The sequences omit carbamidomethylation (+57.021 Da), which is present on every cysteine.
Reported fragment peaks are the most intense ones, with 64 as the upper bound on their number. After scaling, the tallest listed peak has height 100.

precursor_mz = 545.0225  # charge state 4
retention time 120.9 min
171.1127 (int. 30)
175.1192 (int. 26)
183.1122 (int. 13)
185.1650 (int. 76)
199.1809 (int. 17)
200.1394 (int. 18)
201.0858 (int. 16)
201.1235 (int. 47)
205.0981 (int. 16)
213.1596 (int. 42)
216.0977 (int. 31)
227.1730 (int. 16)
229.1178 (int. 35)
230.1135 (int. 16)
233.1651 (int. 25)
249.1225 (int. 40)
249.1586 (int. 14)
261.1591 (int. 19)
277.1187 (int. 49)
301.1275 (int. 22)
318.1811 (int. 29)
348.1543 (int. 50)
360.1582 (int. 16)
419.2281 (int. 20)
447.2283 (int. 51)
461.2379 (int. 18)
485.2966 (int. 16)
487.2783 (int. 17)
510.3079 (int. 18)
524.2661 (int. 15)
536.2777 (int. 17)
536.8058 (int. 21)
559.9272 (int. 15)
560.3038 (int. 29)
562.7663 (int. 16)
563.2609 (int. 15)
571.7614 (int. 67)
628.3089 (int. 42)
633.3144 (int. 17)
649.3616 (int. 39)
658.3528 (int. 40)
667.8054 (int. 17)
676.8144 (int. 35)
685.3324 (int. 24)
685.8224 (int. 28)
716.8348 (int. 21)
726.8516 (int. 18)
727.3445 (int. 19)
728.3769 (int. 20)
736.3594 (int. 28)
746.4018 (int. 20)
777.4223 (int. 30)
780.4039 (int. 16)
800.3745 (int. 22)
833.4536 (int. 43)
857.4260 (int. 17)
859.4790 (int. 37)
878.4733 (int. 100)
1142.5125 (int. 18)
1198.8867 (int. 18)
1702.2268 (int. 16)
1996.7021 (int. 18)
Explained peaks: y9 = 1142.5125, y9++ = 571.7614, y10++ = 628.3089, y11++ = 685.3324, b2 = 277.1187, b3 = 348.1543, b4 = 447.2283, b5 = 560.3038, y9-H2O++ = 562.7663, y9-NH3++ = 563.2609, y11-NH3++ = 676.8144, y12-H2O++ = 726.8516, y12-NH3++ = 727.3445, y13-H2O++ = 800.3745, b15-NH3++ = 857.4260, a2 = 249.1225, a4 = 419.2281
Proposed sequence: FEAVLFTNLSQDHLDYHK - probable, 90%
Modifications: none
Formula: C100H145N25O30
Calculated monoisotopic mass: 2176.0589 Da
Precursor mass error: +0.9 ppm
Backbone bonds with an ion: 7 of 17
Protein: UDP-N-acetylmuramoyl-L-alanyl-D-glutamate--2,6-diaminopimelate ligase (murE, O67631)
Species: Aquifex aeolicus

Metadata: Material from Aquifex aeolicus was analysed. Sample details: strain: VF5; material: cells; medium: SME mineral medium with H2/CO2 and thiosulfate; time: late exponential phase; extract: soluble fraction. Digested with trypsin. Spectra were recorded on Q Exactive using HCD fragmentation.